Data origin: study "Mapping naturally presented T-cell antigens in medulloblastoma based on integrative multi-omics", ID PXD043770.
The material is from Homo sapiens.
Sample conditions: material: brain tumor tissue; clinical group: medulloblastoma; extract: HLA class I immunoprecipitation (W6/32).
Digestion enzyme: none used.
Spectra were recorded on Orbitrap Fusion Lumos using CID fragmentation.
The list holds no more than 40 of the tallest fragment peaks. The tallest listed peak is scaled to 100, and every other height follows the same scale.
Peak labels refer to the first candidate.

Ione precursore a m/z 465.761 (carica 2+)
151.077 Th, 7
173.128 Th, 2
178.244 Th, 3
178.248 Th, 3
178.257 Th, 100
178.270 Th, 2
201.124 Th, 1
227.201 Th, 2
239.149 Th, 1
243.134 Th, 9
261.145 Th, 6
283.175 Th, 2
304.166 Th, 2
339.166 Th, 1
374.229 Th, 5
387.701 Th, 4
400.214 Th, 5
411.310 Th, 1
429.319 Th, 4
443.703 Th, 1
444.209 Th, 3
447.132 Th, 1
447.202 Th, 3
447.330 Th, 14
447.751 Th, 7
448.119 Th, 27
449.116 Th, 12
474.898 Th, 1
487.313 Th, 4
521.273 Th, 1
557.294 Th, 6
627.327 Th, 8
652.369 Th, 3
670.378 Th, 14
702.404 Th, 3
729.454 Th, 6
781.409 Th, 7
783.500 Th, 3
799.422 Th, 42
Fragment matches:
261.145,y2
374.229,y3
487.313,y4
201.124,b2
444.209,b4
557.294,b5
670.378,b6
799.422,b7
243.134,y2-H2O
652.369,b6-H2O
781.409,b7-H2O
173.128,a2
Potential peptides: {"LSDQILEL": "about even", "EVAGSLLEL": "less likely", "DEKALIEI": "less likely"}